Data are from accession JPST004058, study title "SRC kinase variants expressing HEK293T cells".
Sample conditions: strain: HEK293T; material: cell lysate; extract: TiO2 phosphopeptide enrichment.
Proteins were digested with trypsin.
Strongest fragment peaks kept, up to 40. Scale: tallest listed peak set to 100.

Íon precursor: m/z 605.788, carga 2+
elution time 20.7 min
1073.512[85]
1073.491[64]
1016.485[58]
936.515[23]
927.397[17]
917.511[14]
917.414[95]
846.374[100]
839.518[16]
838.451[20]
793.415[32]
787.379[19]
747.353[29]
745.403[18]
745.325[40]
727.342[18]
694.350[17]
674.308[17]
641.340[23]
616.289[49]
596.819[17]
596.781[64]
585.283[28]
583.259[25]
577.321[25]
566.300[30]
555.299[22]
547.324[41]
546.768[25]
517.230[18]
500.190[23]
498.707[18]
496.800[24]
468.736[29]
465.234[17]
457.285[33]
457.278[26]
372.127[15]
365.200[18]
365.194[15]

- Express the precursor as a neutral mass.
  From (m/z − 1.00728) × 2 we get 1209.561 Da.

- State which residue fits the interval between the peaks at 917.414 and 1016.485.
  The difference is 99.071, which corresponds to valine (V), residue mass 99.068.

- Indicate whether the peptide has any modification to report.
  Yes, as follows: phosphorylation on Y9.

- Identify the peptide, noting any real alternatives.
  HGVATEVVY[+79.9663]R, probability 99%

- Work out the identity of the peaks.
  846.374 (y6) | 917.414 (y7) | 1073.512 (y9) | 596.781 (prec-H2O 2+) | 1016.485 (y8) | 616.289 (y4) | 745.325 (y5) | 793.415 (b8) | 500.190 (y3-NH3) | 694.350 (b7) | 365.194 (b4)

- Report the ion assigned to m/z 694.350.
  The ion b7 accounts for m/z 694.350: the first 7 residues (HGVATEV), charge 1+.

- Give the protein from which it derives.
  GDNF-inducible zinc finger protein 1 (GZF1, Q9H116), residues 340 to 349.

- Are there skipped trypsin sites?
  Missed sites: 0.

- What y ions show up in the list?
  y4, y5, y6, y7, y8 and y9.